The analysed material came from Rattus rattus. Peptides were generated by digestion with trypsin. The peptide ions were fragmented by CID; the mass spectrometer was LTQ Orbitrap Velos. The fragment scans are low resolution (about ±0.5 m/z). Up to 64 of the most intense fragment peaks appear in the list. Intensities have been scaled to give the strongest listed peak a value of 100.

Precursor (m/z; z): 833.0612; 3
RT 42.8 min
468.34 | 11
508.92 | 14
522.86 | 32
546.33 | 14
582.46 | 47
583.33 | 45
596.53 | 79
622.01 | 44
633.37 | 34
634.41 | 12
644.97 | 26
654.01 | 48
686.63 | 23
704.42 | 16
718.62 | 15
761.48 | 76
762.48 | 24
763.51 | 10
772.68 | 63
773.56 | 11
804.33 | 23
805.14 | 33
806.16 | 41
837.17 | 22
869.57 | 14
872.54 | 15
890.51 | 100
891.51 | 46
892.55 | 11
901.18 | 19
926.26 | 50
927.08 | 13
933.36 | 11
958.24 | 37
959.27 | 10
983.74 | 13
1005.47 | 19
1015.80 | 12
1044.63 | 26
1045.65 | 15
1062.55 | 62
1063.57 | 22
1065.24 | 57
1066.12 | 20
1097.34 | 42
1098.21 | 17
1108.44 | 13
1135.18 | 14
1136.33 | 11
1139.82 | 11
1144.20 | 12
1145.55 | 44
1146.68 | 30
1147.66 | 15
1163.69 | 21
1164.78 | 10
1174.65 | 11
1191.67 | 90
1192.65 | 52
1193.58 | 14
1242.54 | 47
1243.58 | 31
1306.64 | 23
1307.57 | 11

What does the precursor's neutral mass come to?
Using (m/z − 1.00728) × 3, the mass is 2496.162 Da.

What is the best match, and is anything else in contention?
[+304.2054]-YDRGTFFPM[+15.9949]GDEGASSQVGR
Chance of being right: 0.99

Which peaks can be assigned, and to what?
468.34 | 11 b1
508.92 | 14 none
522.86 | 32 none
546.33 | 14 y5
582.46 | 47 none
583.33 | 45 none
596.53 | 79 b7(2+)
622.01 | 44 none
633.37 | 34 y6
634.41 | 12 y6 iso1
644.97 | 26 b8(2+) or y13-H2O(2+)
654.01 | 48 y13(2+)
686.63 | 23 none
704.42 | 16 y7
718.62 | 15 b9(2+) or y14-H2O(2+)
761.48 | 76 y8
762.48 | 24 y8 iso1
763.51 | 10 none
772.68 | 63 none
773.56 | 11 none
804.33 | 23 b11(2+)
805.14 | 33 none
806.16 | 41 none
837.17 | 22 none
869.57 | 14 none
872.54 | 15 none
890.51 | 100 y9
891.51 | 46 y9 iso1
892.55 | 11 none
901.18 | 19 none
926.26 | 50 none
927.08 | 13 none
933.36 | 11 none
958.24 | 37 y18(2+)
959.27 | 10 none
983.74 | 13 none
1005.47 | 19 y10
1015.80 | 12 y19(2+)
1044.63 | 26 b6
1045.65 | 15 b6 iso1
1062.55 | 62 y11
1063.57 | 22 y11 iso1
1065.24 | 57 none
1066.12 | 20 none
1097.34 | 42 none
1098.21 | 17 none
1108.44 | 13 none
1135.18 | 14 none
1136.33 | 11 none
1139.82 | 11 none
1144.20 | 12 none
1145.55 | 44 none
1146.68 | 30 none
1147.66 | 15 none
1163.69 | 21 a7
1164.78 | 10 none
1174.65 | 11 b7-NH3
1191.67 | 90 b7
1192.65 | 52 b7 iso1
1193.58 | 14 none
1242.54 | 47 none
1243.58 | 31 none
1306.64 | 23 y13
1307.57 | 11 y13 iso1

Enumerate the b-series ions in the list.
b1, b6, b7 and b11.

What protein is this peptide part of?
Protein deacetylase HDAC6 (Hdac6, A0A8I6GM68, Rattus norvegicus), residues 704 to 723.

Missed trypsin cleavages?
1, C-terminal to R3.